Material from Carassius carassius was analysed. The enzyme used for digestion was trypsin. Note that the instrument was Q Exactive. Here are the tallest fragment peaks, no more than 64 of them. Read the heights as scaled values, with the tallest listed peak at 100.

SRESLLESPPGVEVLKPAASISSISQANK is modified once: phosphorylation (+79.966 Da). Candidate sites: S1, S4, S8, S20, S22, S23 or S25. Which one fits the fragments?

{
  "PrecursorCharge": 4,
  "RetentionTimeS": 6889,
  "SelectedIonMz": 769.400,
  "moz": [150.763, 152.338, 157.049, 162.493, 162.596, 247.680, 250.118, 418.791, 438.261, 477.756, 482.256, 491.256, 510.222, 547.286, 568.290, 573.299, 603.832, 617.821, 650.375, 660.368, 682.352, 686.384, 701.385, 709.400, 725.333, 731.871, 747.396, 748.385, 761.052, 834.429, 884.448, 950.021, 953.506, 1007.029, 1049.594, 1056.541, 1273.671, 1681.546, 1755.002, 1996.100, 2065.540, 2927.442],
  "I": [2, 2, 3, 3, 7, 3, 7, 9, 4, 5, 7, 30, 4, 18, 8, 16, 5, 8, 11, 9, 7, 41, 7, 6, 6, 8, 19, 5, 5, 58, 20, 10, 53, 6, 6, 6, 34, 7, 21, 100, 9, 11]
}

The site is S8, and the peptide is written SRESLLES[+79.9663]PPGVEVLKPAASISSISQANK. Placement on S8 fits b5 at 573.299 and b6 at 686.384; placement on S4 does not. Modification at S8 explains b5 at 573.299 and b6 at 686.384; modification at S1 does not. The modification must be on S8, not on S20, to fit y19(2+) at 950.021, y13 at 1273.671 and y20 at 1996.100.

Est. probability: 99%
Peak labels:
  547.286 y5
  660.368 y6
  747.396 y7
  834.429 y8
  1273.671 y13
  701.385 y14(2+)
  950.021 y19(2+)
  1996.100 y20
  573.299 b5
  686.384 b6
  884.448 b8-H3PO4
  491.256 b9-H3PO4(2+)
  568.290 b11-H3PO4(2+)
  617.821 b12-H3PO4(2+)
  682.352 b13-H3PO4(2+)
  731.871 b14-H3PO4(2+)